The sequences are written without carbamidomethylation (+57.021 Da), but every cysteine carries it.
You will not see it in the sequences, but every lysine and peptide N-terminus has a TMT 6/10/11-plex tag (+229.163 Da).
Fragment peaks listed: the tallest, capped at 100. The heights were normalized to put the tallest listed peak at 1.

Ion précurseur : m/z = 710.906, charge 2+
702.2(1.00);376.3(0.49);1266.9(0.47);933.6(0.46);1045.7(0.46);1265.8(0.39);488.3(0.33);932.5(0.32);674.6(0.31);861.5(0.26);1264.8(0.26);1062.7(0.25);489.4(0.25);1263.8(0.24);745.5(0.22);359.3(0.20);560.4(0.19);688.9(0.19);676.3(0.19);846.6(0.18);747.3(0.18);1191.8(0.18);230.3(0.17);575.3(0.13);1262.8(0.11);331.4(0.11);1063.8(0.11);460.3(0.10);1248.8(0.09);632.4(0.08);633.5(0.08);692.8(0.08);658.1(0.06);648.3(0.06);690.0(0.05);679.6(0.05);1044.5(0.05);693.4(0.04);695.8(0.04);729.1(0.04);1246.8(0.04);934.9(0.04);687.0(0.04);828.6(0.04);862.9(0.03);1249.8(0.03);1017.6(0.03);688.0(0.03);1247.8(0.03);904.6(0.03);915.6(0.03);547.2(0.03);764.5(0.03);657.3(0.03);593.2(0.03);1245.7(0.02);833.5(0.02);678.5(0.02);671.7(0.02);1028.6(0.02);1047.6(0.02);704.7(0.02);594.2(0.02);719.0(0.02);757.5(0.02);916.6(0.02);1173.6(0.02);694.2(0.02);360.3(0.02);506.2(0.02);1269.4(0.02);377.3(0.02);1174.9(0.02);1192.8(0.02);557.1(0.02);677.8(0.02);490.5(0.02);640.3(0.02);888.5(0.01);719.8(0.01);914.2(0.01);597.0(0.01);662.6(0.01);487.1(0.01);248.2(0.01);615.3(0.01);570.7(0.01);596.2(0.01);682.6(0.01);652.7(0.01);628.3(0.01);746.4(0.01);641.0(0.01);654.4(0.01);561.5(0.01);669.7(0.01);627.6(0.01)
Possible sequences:
1. EESTANALK, 99%
Cleavages seen: 8 of 8 | Protein: Small subunit ribosomal protein S14e (PAPYR_1246, A0ABQ9YMN4) | Taxon: Paratrimastix pyriformis | Measured neutral mass: 1419.797 Da | Order not shown by the fragments: none
Peak labels: 331.4 -> a1, 359.3 -> b1, 360.3 -> b1 iso1, 376.3 -> y1, 377.3 -> y1 iso1, 460.3 -> a2, 488.3 -> b2, 489.4 -> y2, 490.5 -> y2 iso1, 547.2 -> a3, 560.4 -> y3, 561.5 -> y3 iso1, 575.3 -> b3, 648.3 -> a4, 674.6 -> y4, 676.3 -> b4, 702.2 -> parent-18^2, 745.5 -> y5, 746.4 -> y5 iso1, 747.3 -> b5, 828.6 -> y6-18, 833.5 -> a6, 846.6 -> y6, 861.5 -> b6, 932.5 -> b7, 933.6 -> y7, 1017.6 -> a8, 1028.6 -> b8-17, 1044.5 -> y8-18, 1045.7 -> b8, 1062.7 -> y8, 1063.8 -> y8 iso1

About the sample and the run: The sample was taken from Paratrimastix pyriformis. Conditions of this sample: material: cells; tmt channels: differential centrifugation subcellular fractions (LOPIT). Protease for the digest: trypsin. Mass spectrometer: Orbitrap Fusion. Fragmentation method: CID. The fragment scans are low resolution (about ±0.5 m/z).